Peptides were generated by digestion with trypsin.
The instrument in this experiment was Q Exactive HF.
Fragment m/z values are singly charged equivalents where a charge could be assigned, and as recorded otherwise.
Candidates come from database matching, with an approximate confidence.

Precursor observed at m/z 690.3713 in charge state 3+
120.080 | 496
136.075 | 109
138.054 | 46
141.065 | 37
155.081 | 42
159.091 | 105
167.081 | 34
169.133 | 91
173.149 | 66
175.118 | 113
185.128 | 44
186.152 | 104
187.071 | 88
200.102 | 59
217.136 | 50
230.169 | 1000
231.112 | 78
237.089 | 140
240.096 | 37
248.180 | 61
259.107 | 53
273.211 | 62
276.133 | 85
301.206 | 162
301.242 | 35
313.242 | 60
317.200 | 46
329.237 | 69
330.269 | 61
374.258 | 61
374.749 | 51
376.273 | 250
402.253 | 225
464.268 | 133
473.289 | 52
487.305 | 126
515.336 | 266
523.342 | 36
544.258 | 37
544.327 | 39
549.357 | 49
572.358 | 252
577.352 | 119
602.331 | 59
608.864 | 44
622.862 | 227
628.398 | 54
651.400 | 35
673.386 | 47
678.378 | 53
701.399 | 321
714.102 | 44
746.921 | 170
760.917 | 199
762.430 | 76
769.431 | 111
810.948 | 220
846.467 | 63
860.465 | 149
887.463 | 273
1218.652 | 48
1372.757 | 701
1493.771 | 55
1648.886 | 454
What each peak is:
237.089 → y2 +MS
301.206 → b1 +(+229.16)-A
402.253 → b2 +T
515.336 → b3 +L
572.358 → b4 +G
701.399 → b5 +E
887.463 → b7 +AD
622.862 → b8++ +K(+229.16)
760.917 → b10++ +EF
1648.886 → b11 +Q
860.465 → b12++ +A
678.378 → b9-H2O++
273.211 → a1
374.258 → a2
544.327 → int(ADK(+229.16))
602.331 → int(DK(+229.16)E)
762.430 → int(K(+229.16)EFQ)
120.080 → imm F
230.169 → whole tag
Putative peptide: (+229.16)-ATLGEADK(+229.16)EFQAIMS [99%]
Modifications: a TMT 6/10/11-plex tag on the N-terminus and a TMT 6/10/11-plex tag on K8
Termini: one end was not made by the enzyme
Residues the ladder does not order: A6-D7, E9-F10, M14-S15